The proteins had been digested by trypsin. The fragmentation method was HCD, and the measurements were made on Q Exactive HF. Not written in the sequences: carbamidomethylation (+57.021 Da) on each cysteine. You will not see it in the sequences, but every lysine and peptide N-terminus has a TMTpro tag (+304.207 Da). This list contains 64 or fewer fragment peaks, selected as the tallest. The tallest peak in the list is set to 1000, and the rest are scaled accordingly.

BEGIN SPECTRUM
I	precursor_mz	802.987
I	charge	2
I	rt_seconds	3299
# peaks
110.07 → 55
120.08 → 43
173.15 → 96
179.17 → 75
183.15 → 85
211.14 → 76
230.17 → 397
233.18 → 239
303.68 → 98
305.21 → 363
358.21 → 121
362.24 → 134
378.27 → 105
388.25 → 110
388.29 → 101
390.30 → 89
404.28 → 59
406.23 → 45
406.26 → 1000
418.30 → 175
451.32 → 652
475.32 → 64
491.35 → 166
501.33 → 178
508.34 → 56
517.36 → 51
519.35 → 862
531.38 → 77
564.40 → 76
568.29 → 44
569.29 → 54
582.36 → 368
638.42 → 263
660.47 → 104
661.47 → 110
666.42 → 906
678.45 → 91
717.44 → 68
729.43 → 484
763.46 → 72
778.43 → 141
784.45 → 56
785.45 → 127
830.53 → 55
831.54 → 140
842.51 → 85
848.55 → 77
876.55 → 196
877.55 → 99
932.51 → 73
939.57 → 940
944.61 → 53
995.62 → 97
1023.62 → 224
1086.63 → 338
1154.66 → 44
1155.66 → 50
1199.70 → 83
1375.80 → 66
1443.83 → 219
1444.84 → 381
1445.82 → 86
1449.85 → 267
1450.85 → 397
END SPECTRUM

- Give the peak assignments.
  451.32 (y1), 582.36 (y2), 729.43 (y3), 842.51 (y4), 939.57 (y5), 1086.63 (y6), 406.26 (b1), 519.35 (b2), 666.42 (b3), 763.46 (b4), 876.55 (b5), 1023.62 (b6), 1154.66 (b7), 501.33 (b2-H2O), 378.27 (a1), 491.35 (a2), 638.42 (a3), 848.55 (a5), 183.15 (int. PL-CO), 211.14 (int. PL), 358.21 (int. IFP), 120.08 (F immonium), 305.21 (tag ion), 1155.66 (b7 M+1)

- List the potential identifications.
  1. TIFPLFMK: 99%

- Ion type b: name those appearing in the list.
  b1, b2, b3, b4, b5, b6 and b7.

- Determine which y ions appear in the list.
  y1, y2, y3, y4, y5 and y6.